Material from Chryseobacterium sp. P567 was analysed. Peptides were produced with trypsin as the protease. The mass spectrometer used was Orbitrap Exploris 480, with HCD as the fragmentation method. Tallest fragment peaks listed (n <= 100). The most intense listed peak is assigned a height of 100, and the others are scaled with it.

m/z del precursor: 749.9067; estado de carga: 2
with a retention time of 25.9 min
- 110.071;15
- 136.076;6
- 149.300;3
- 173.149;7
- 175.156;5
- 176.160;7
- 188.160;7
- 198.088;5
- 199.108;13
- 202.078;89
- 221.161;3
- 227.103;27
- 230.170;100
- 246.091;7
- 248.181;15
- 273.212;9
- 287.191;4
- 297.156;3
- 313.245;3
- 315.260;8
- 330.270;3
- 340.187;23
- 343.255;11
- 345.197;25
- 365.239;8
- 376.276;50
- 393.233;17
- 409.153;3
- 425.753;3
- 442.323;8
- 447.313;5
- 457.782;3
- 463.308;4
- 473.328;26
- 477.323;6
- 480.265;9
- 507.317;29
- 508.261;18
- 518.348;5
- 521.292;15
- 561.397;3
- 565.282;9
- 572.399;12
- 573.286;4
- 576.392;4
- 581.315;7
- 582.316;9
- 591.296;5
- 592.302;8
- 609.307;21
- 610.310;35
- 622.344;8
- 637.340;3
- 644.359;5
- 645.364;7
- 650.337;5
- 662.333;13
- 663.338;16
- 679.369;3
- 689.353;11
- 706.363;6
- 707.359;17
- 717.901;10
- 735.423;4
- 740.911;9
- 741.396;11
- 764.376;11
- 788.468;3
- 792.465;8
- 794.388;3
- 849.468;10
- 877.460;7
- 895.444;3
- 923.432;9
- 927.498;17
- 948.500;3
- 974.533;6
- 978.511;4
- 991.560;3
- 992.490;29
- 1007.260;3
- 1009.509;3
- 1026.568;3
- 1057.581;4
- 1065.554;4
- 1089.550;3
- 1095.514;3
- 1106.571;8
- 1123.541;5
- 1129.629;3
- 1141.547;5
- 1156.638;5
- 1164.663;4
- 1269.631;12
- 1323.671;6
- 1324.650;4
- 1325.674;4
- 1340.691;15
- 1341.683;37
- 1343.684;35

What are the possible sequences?
[+229.1629]-YQENLDMK[+229.1629]
Certainty: very likely

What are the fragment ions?
- Y immonium, 136.076
- cleaved tag, 230.170
- a1, 365.239
- y1, 376.276
- b1, 393.233
- y2, 507.317
- b2, 521.292
- y3, 622.344
- b3, 650.337
- y4, 735.423
- precursor-NH3++, 741.396
- b4, 764.376
- y5, 849.468
- b5, 877.460
- y6, 978.511
- b6, 992.490
- y7-NH3, 1089.550
- y7, 1106.571